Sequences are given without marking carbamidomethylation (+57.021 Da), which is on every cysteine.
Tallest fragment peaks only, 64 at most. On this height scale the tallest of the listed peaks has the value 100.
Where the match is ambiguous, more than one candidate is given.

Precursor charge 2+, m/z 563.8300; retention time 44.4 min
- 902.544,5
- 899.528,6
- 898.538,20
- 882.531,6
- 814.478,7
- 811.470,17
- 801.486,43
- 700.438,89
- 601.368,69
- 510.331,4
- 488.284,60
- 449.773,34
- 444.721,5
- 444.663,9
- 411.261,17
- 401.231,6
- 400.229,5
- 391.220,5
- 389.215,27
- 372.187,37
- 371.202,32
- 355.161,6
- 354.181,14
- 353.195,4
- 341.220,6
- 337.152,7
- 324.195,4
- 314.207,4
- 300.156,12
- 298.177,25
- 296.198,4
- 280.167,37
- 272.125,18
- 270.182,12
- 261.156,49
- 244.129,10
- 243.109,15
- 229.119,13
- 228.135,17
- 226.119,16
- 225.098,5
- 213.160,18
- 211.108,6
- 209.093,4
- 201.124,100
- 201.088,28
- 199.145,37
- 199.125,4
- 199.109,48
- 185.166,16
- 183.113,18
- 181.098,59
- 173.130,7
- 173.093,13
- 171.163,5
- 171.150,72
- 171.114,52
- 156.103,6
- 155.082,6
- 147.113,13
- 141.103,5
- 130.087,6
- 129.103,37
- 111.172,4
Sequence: DIPTVLVQNK, 0.99
PTMs: none
Calculated mass: 1125.6394 Da
Error: +5.4 ppm
Bond coverage: 8 of 9
Protein: Ras-related protein Rab-23 (RAB23, Q9ULC3)
Location: 113-122
Taxon: Homo sapiens
Measured neutral mass: 1125.645 Da
Order not fixed by the main ion series: D1-I2
Peak identities: 129.103 [y1-18], 130.087 [y1-17], 147.113 [y1], 171.114 [internal PT-28], 181.098 [internal PT-18], 185.166 [internal VL-28], 199.109 [internal PT], 201.124 [a2], 211.108 [b2-18], 213.160 [internal VL], 228.135 [internal VQ], 229.119 [b2], 243.109 [internal QN], 244.129 [y2-17], 261.156 [y2], 296.198 [internal TVL-18], 298.177 [a3], 314.207 [internal TVL], 341.220 [internal LVQ], 371.202 [y3-18], 372.187 [y3-17], 389.215 [y3], 411.261 [internal IPTV], 449.773 [y8^2+], 488.284 [y4], 510.331 [internal PTVLV], 601.368 [y5], 700.438 [y6], 801.486 [y7], 898.538 [y8]

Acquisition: Origin (species): Homo sapiens. Fragmentation technique: HCD.